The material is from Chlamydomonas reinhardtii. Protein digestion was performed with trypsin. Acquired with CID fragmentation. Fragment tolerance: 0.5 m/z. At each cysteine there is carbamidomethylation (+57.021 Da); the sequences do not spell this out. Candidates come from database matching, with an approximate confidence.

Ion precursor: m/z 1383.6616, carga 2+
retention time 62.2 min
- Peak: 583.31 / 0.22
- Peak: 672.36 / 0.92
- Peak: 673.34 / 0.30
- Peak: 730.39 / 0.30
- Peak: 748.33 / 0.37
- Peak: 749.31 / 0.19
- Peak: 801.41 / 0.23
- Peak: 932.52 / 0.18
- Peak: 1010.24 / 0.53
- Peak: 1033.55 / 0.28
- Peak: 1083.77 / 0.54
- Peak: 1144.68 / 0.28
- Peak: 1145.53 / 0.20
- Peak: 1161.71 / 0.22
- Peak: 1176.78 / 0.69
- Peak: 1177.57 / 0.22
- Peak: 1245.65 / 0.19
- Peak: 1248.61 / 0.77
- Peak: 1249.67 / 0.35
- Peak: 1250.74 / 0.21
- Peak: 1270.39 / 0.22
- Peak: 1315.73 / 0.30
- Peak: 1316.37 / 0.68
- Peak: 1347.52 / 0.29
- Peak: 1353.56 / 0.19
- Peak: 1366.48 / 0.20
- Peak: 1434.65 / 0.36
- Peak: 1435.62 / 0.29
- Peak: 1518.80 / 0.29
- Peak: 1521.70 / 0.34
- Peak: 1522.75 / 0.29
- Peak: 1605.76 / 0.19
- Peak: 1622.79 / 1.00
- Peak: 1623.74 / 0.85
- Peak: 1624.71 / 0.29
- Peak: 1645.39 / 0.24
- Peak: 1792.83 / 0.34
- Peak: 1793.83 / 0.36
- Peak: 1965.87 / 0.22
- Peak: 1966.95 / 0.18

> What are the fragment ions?
672.36: y5
801.41: y6
932.52: y7
1033.55: y8
1161.71: y9
1248.61: y10
1434.65: y11
1521.70: y12
1622.79: y13
1792.83: y15
1010.24: y17^2
1083.77: y18^2
1176.78: y19^2
748.33: b6
1144.68: b10
1245.65: b11
1518.80: b13
1605.76: b14
1965.87: b17
583.31: b5-18
730.39: b6-18
673.34: y5 13C
749.31: b6 13C
1145.53: b10 13C
1249.67: y10 13C
1435.62: y11 13C
1522.75: y12 13C
1623.74: y13 13C
1793.83: y15 13C
1966.95: b17 13C

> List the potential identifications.
ETAIWFPEGITSWSQTMEPWLKE
Probability: 99%